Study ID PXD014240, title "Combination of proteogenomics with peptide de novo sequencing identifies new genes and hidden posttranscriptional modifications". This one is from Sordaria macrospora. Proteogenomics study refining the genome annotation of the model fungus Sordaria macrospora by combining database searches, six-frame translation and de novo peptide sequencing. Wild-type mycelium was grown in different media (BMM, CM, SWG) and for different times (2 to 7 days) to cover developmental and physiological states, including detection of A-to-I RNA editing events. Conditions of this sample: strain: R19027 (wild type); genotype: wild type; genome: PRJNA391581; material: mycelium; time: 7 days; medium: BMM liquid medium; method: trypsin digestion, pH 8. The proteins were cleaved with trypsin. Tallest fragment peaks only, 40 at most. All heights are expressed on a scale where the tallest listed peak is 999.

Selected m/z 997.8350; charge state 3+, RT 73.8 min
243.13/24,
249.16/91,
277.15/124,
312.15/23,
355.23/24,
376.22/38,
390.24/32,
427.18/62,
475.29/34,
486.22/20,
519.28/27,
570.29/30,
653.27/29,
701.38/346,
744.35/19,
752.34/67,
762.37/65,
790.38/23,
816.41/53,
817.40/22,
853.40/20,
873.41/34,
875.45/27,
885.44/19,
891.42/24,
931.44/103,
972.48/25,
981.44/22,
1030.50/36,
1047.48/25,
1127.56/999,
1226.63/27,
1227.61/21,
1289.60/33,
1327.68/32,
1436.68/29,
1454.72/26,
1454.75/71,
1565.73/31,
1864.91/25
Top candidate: YLLEQDIGDNKFEVTVPVDDPEVTQK 99%
Modifications: none
Chemical formula: C133H207N31O47
Precursor error: +2.4 ppm
Explained intensity: 82%
Cleavages seen: 15 of 25
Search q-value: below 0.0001
Taxon: Sordaria macrospora
Order not fixed by the main ion series: Y1-L2, Q5-D6, G8-E13, P21-E22, T24-K26
Ions assigned:
243.13/24 internal-LE,
249.16/91 a2,
277.15/124 b2,
312.15/23 internal-PVD,
355.23/24 none,
376.22/38 y3,
390.24/32 b3,
427.18/62 internal-PVDD,
475.29/34 y4,
486.22/20 internal-LEQD,
519.28/27 b4,
570.29/30 none,
653.27/29 internal-PVDDPE,
701.38/346 y6,
744.35/19 b6-H2O,
752.34/67 none,
762.37/65 b6,
790.38/23 none,
816.41/53 y7,
817.40/22 none,
853.40/20 none,
873.41/34 none,
875.45/27 b7,
885.44/19 none,
891.42/24 none,
931.44/103 y8,
972.48/25 none,
981.44/22 none,
1030.50/36 y9,
1047.48/25 none,
1127.56/999 y10,
1226.63/27 y11,
1227.61/21 none,
1289.60/33 none,
1327.68/32 y12,
1436.68/29 none,
1454.72/26 none,
1454.75/71 none,
1565.73/31 b13,
1864.91/25 b16